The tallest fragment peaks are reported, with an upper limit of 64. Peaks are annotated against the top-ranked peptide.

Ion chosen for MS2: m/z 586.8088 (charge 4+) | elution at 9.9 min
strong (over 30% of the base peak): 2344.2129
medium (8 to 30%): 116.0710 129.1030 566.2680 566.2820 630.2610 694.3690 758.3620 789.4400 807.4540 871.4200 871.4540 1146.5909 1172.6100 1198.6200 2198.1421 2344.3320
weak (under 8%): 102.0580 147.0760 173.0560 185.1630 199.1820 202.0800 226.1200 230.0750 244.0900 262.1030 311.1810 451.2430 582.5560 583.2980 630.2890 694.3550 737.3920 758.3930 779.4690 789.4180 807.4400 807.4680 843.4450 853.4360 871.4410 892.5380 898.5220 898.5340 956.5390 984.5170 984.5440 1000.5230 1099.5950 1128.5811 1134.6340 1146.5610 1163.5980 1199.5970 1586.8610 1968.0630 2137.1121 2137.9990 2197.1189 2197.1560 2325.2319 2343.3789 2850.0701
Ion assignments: {"y2": 147.0760, "y3-H2O": 244.0900, "y3": 262.1030, "b3": 311.1810, "b5-CH4SO": 451.2430, "b6-CH4SO": 566.2680, "precursor-NH3^4": 582.5560, "b6": 630.2610, "y15^2": 737.3920, "b7": 758.3620, "b8-CH4SO": 807.4400, "a8": 843.4450, "b8-H2O": 853.4360, "b8": 871.4410, "a9": 956.5390, "b9": 984.5170, "y12-H2O": 1128.5811, "y12": 1146.5909, "precursor^2": 1172.6100, "b11": 1198.6200, "y16": 1586.8610, "b21": 2198.1421, "precursor": 2344.2129}
Best candidate: GPRGM[Oxidation]DKLIVDGRGKATISNDGA, 90%
Elemental formula: C96H166N32O34S
Mass error: +4.1 ppm
Bonds covered: 8 of 22
Organism: Homo sapiens
Residues whose order the peaks leave open: G1-R3, G4-D6, V10-D11, G12-N20, G22-A23

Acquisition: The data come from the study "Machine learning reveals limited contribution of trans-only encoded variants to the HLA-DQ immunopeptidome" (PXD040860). Derived from Homo sapiens. Conditions of this sample: run type: fraction series; strain: IHW09090; material: HLA-homozygous B lymphoblastoid cells; medium: RPMI with 15% fetal bovine serum and sodium pyruvate; extract: HLA-DQ-bound peptides (SPVL3 antibody affinity eluate); fraction: RP-HPLC fraction 19. Digestion protocol: none (no protease). These spectra were measured on TripleTOF 5600.